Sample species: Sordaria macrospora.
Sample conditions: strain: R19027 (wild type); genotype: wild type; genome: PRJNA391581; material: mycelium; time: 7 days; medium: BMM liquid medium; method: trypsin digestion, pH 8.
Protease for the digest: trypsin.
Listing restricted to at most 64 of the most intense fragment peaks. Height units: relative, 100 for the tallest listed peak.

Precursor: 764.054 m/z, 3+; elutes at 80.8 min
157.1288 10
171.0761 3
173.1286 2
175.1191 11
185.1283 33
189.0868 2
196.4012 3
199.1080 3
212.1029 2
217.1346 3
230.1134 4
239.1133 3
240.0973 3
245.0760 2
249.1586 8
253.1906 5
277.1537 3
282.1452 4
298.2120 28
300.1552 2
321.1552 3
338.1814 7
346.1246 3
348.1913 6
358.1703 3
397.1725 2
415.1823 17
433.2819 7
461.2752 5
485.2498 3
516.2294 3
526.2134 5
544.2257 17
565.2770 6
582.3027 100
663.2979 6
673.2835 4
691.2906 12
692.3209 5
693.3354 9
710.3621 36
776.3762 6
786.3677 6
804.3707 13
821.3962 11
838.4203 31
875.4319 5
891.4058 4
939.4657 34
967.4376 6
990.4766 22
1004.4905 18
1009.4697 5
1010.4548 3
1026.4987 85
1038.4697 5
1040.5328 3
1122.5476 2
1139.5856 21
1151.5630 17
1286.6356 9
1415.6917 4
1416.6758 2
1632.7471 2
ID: IAIYPTTDEFLSTQQPFYR 99%
Mods: none | Theoretical neutral mass: 2289.1317 Da | Matched intensity: 80% | Cleavages seen: 14 of 18 | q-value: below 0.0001 | Protein match: AAA+ ATPase domain-containing protein (SMACR_08696, A0A8S8ZF96) | Position in protein: 211-229 | Protein's organism: Sordaria macrospora | Order taken from the database: I1-A2, P5-D8
Fragment ions:
175.1191: y(1)
338.1814: y(2)
485.2498: y(3)
582.3027: y(4)
710.3621: y(5)
838.4203: y(6)
939.4657: y(7)
1026.4987: y(8)
1139.5856: y(9)
1415.6917: y(11)
185.1283: b(2)
298.2120: b(3)
461.2752: b(4)
1004.4905: b(9)
1151.5630: b(10)
321.1552: y(2)-NH3
565.2770: y(4)-NH3
693.3354: y(5)-NH3
821.3962: y(6)-NH3
1009.4697: y(8)-NH3
1122.5476: y(9)-NH3
433.2819: a(4)
171.0761: int(ST-H2O)
189.0868: int(ST)
199.1080: int(PT)
212.1029: int(TQ-H2O)
230.1134: int(TQ)
245.0760: int(DE)
249.1586: int(IY-CO)
277.1537: int(IY)
282.1452: int(PTT-H2O)
300.1552: int(PTT)
346.1246: int(TDE)
348.1913: int(AIY)
358.1703: int(TQQ)
415.1823: int(PTTD)
544.2257: int(PTTDE)
691.2906: int(PTTDEF)